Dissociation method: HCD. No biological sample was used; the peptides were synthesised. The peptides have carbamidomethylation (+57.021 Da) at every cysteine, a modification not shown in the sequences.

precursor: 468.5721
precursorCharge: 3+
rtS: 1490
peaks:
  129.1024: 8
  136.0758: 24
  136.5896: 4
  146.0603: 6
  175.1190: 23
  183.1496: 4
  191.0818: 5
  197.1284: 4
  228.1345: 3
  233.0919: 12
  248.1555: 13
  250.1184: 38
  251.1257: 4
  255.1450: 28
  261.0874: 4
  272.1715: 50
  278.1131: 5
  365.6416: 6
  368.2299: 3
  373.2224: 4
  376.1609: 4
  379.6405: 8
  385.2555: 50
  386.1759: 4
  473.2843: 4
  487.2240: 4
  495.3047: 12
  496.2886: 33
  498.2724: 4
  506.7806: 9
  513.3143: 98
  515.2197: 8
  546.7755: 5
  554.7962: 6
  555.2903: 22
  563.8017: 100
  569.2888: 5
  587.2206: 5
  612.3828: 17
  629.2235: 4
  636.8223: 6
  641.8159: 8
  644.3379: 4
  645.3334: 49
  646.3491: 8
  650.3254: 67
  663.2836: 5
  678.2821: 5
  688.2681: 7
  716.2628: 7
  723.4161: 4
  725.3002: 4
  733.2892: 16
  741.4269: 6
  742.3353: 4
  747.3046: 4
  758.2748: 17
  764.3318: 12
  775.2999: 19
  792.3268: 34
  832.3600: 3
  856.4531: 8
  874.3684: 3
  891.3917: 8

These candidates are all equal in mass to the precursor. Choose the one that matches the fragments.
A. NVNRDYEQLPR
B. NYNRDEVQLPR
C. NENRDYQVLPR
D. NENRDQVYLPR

The peptide is NYNRDEVQLPR (B).

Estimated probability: 0.99
Identified fragments:
136.0758: imm Y
136.5896: y2^2
175.1190: y1
228.1345: internal VQ
250.1184: a2
255.1450: y2-NH3
261.0874: b2-NH3
272.1715: y2
278.1131: b2
368.2299: y3-NH3
385.2555: y3
386.1759: internal NRD
495.3047: y4-H2O
496.2886: y4-NH3
498.2724: y8-NH3^2
506.7806: y8^2
513.3143: y4
515.2197: internal NRDE
554.7962: y9-H2O^2
555.2903: y9-NH3^2
563.8017: y9^2
612.3828: y5
636.8223: y10-NH3^2
645.3334: y10^2
663.2836: b5
723.4161: y6-H2O
741.4269: y6
764.3318: a6
775.2999: b6-NH3
792.3268: b6
856.4531: y7
874.3684: b7-NH3
891.3917: b7